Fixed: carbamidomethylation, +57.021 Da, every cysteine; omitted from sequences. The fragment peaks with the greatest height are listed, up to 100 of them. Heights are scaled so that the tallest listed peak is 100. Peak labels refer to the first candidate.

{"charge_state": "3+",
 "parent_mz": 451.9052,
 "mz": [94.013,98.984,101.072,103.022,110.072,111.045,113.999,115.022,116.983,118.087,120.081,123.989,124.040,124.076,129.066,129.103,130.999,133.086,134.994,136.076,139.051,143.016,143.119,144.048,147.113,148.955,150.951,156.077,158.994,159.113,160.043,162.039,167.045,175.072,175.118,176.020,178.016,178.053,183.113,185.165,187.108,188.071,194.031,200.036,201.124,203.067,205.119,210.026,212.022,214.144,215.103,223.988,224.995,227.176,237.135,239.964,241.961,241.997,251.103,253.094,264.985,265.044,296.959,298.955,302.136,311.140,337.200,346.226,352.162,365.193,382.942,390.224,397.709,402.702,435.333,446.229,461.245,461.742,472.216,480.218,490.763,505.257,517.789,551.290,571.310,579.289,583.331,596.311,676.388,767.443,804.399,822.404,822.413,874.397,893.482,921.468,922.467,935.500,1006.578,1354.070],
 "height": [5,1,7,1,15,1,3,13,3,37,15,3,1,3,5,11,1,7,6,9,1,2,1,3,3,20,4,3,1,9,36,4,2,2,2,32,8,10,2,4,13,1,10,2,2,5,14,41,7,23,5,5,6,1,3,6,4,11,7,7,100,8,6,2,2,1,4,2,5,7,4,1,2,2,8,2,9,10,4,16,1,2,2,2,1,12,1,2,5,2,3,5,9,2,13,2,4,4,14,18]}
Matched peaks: 118.087 [y1+ +V], 205.119 [y2+ +S], 129.066 [b2+ +GA], 365.193 [b4+ +VH], 480.218 [b5+ +D], 579.289 [b6+ +V], 822.413 [b8+ +KD], 461.245 [b9++ +V], 517.789 [b10++ +L], 187.108 [y2-H2O+], 302.136 [y3-H2O+], 804.399 [b8-H2O+], 402.702 [b8-H2O++], 101.072 [a2+], 337.200 [a4+], 446.229 [parent-NH3+++], 352.162 [int. VHD], 110.072 [H immonium], 461.742 [b9++ iso1]
Match: GAVHDVKDVLDSV (confidence 99%)
Share of listed intensity explained: 22%; Bond coverage: 9 of 12; Protein match: Dermcidin (DCD, P81605); Location: 97-109; Neutral mass: 1352.694 Da; Termini: one end was not made by the enzyme

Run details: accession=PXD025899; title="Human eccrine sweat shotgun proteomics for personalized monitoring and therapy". Sample origin: Homo sapiens. Experimental condition: material: eccrine sweat; clinical group: healthy. Proteolysis: trypsin. The data come from Q Exactive Plus. Charge deconvolution was applied to those fragments whose charge was readable.